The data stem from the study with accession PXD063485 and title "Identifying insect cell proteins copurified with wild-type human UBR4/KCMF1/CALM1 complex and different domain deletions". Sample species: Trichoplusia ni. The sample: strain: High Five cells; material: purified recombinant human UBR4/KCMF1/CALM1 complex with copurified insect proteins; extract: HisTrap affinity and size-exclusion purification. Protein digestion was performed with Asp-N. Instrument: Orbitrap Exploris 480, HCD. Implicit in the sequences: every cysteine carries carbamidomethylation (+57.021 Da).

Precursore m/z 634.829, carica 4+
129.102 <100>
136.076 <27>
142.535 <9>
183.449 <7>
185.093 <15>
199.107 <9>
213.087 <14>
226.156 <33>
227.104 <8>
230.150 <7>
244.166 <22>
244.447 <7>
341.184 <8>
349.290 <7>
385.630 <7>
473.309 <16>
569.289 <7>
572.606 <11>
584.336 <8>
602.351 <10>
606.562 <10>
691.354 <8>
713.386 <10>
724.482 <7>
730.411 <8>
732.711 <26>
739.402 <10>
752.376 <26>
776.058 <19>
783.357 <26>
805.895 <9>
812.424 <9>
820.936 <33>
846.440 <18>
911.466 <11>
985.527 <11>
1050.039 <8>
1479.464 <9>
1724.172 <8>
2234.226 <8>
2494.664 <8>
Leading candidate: DPKPEDTIYIRYVTDQETKPK
How sure: secure
Modifications: none; Formula: C113H178N28O38; Monoisotopic mass: 2535.2857 Da; Share of listed intensity explained: 70%; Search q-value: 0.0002; Source protein: Mitotic checkpoint protein BUB3 (LOC113506938, A0A7E5WXL3)
Assignments: 244.166 (y2), 473.309 (y4), 602.351 (y5), 730.411 (y6), 739.402 (y12++), 820.936 (y13++), 1050.039 (y17++), 732.711 (y18+++), 213.087 (b2), 341.184 (b3), 783.357 (b7), 846.440 (b14++), 129.102 (y1-H2O), 226.156 (y2-H2O), 584.336 (y5-H2O), 713.386 (y6-NH3), 812.424 (y13-NH3++), 185.093 (a2), 199.107 (int. PE-CO), 227.104 (int. PE), 230.150 (int. TK), 136.076 (Y immonium)